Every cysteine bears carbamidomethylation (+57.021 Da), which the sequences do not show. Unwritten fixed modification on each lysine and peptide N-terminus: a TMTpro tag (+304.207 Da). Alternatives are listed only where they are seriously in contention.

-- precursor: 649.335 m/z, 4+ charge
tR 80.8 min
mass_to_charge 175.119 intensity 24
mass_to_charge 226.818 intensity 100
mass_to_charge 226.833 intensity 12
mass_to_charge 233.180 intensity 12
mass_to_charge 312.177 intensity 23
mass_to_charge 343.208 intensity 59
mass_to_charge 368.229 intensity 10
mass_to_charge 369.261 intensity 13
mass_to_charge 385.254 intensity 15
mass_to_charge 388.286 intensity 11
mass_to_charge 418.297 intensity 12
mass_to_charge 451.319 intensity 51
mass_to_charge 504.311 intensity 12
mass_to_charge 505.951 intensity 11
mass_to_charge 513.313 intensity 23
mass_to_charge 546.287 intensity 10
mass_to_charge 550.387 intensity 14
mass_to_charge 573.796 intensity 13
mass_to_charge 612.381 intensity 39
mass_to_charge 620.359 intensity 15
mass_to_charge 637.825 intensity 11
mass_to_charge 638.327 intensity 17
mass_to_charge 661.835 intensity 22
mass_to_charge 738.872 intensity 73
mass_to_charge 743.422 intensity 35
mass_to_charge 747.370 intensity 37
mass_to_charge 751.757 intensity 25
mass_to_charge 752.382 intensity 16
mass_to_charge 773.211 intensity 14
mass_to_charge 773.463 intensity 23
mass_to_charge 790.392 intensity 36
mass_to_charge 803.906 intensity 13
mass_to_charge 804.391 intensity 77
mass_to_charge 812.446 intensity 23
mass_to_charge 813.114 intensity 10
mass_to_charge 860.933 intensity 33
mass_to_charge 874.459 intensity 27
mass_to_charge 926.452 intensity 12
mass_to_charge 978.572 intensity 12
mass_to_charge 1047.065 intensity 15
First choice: TVDDRPYGGGPGMLMMVQPLR - almost certain, 99%
Formula: C106[13C]7H185N29[15N]2O32S3 | Intensity explained: 40% | Neutral mass: 2593.311 Da | Order not shown by the fragments: T1-D3, D4-G10, P11-G12, P19-L20
What each peak is:
ion	m/z
y1	175.119
y3-NH3	368.229
y3	385.254
y4	513.313
y5	612.381
b3	620.359
b10++	661.835
b12++	738.872
y6	743.422
b13++	804.391
b14++	860.933
y7	874.459
b15++	926.452

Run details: Protease used: trypsin. Tandem mass spectra were obtained on Orbitrap Fusion Lumos.